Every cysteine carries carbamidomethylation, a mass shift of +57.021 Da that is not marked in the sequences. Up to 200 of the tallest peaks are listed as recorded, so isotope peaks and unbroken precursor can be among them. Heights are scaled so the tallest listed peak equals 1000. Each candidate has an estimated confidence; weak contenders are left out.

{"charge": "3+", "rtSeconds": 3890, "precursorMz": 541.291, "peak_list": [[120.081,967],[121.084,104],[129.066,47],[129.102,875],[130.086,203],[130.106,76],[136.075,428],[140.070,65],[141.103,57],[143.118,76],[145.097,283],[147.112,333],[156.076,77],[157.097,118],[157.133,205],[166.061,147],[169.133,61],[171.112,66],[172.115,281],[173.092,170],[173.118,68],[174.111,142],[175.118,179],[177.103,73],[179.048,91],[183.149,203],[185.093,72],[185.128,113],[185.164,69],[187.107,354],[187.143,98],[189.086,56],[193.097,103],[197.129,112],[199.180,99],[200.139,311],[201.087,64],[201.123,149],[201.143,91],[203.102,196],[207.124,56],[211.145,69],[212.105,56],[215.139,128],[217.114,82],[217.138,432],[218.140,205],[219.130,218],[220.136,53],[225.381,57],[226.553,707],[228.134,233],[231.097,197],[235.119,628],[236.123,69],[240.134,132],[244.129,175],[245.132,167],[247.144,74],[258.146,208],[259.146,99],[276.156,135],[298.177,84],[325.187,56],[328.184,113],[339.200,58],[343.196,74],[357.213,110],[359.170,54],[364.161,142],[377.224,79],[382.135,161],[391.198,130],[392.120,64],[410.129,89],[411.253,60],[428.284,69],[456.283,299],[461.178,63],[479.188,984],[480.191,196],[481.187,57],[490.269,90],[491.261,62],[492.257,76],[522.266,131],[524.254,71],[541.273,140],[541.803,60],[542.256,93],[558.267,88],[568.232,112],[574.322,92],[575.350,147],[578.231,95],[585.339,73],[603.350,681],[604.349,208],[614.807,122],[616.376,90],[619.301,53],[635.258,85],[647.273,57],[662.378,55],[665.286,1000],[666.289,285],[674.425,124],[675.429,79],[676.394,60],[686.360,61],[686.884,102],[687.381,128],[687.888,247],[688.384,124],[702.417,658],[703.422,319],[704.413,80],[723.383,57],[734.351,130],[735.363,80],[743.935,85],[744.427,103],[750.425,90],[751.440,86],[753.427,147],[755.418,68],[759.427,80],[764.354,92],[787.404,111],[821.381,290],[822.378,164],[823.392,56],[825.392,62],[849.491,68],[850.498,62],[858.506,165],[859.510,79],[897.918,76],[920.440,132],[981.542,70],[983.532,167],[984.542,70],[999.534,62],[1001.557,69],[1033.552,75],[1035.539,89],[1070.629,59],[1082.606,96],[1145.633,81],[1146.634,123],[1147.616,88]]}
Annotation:
- 187.107: y_2 +PA
- 568.232: y_5 +HED
- 665.286: y_6 +P
- 764.354: y_7 +V
- 821.381: y_8 +G
- 920.440: y_9 +V
- 244.129: b_2 +KD
- 357.213: b_3 +I
- 456.283: b_4 +V
- 603.350: b_5 +F
- 702.417: b_6 +V
- 858.506: b_8 +VG
- 647.273: y_6-H2O
- 339.200: b_3-H2O
- 585.339: b_5-H2O
- 343.196: b_6-NH3 2+
- 428.284: a_4
- 575.350: a_5
- 674.425: a_6
- 328.184: int(DIV)
- 364.161: int(PHE)
- 382.135: int(HED)
- 479.188: int(PHED)
- 120.081: immonium F
- 121.084: immonium F isotope
- 480.191: int(PHED) isotope
- 604.349: b_5 isotope
- 666.289: y_6 isotope
- 675.429: a_6 isotope
- 703.422: b_6 isotope
- 822.378: y_8 isotope
- 859.510: b_8 isotope
Best hit: KDIVFVVGVPHEDPA
Probability: 0.99
Runners-up: nothing close
Bonds covered: 10 of 14 | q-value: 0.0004 | Taxon: Fervidobacterium pennivorans | Measured neutral mass: 1620.851 Da | Peptide ends: one end was not made by the enzyme | Order taken from the database: K1-D2, H11-D13, P14-A15

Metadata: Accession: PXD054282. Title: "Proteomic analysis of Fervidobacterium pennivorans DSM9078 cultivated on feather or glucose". Sample source (organism): Fervidobacterium pennivorans DSM 9078. The sample: strain: DSM 9078; genome: CP003260. Proteins were subjected to digestion with trypsin. Recorded on Orbitrap Exploris 480.